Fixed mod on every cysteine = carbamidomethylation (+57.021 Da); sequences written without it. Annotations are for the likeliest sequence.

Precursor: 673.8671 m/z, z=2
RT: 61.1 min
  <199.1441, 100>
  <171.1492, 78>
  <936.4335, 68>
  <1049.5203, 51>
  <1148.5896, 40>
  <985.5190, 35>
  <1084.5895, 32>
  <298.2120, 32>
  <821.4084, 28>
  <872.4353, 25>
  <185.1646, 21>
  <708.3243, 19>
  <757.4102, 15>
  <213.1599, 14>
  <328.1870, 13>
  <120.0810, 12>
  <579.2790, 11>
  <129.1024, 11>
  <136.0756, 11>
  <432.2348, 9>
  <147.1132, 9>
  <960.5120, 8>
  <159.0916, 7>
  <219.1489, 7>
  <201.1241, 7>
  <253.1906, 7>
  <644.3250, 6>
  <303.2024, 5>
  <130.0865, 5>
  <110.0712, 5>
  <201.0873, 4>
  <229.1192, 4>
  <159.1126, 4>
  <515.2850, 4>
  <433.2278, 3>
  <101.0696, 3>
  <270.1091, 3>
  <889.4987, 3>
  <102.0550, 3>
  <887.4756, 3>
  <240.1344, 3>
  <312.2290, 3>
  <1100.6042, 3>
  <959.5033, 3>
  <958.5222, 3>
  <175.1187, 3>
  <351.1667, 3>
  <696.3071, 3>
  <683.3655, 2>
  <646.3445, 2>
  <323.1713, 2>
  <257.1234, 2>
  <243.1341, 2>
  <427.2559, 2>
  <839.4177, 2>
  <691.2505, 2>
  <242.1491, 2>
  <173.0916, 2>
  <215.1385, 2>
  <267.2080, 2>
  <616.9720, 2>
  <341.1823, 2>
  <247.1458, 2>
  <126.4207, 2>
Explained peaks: 147.1132 is y1, 303.2024 is y3, 579.2790 is y5, 708.3243 is y6, 821.4084 is y7, 936.4335 is y8, 1049.5203 is y9, 1148.5896 is y10, 199.1441 is b2, 298.2120 is b3, 129.1024 is y1-H2O, 130.0865 is y1-NH3, 515.2850 is y5-CH4SO, 644.3250 is y6-CH4SO, 757.4102 is y7-CH4SO, 872.4353 is y8-CH4SO, 985.5190 is y9-CH4SO, 1084.5895 is y10-CH4SO, 171.1492 is a2, 185.1646 is int VL-CO, 201.1241 is int LD-CO, 213.1599 is int VL, 215.1385 is int IE-CO, 229.1192 is int LD, 243.1341 is int IE, 312.2290 is int VVL, 328.1870 is int VLD, 427.2559 is int VVLD, 102.0550 is immonium E
Peptide candidates:
- VVVLDIEM(+15.99)EGVK, 0.99
Formula: C59H103N13O20S; Monoisotopic mass: 1345.7163 Da; Intensity explained: 82%; Bond coverage: 8 of 11; Protein match: guanylate kinase (SMACR_01050, A0A8S8ZW15); Species: Sordaria macrospora; Observed mass: 1345.720 Da; Stretches of unproven order: M8-E9, G10-V11

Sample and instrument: The sample was obtained from Sordaria macrospora. Experimental condition: strain: R19027 (wild type); genotype: wild type; genome: PRJNA391581; material: mycelium; time: 7 days; medium: BMM liquid medium; method: trypsin digestion, pH 8. Proteins were proteolysed with trypsin.